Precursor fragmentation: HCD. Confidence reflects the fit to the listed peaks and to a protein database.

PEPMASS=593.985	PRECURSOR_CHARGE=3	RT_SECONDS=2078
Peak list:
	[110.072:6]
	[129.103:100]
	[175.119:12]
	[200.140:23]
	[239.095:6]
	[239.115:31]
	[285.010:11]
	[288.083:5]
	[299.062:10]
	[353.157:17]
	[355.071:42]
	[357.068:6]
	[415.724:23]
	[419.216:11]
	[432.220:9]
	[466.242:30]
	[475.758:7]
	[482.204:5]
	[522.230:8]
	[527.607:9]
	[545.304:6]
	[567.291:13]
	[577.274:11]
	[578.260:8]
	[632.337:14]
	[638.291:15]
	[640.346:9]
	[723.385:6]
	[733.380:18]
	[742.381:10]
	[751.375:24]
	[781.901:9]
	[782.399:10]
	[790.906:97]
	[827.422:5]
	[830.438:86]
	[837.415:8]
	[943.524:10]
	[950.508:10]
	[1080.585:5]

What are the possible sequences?
AKPSQTSHLPTSLAADR (0.99)

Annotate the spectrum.
- H immonium, 110.072
- y1, 175.119
- b2, 200.140
- y8^2, 415.724
- b8^2, 419.216
- y4, 432.220
- b9^2, 475.758
- y15^3, 527.607
- y5, 545.304
- y6, 632.337
- int(PSQTSH), 638.291
- y7, 733.380
- y14^2, 742.381
- y15-18^2, 781.901
- y15-17^2, 782.399
- y15^2, 790.906
- y8, 830.438
- y9, 943.524
- b9, 950.508
- y10, 1080.585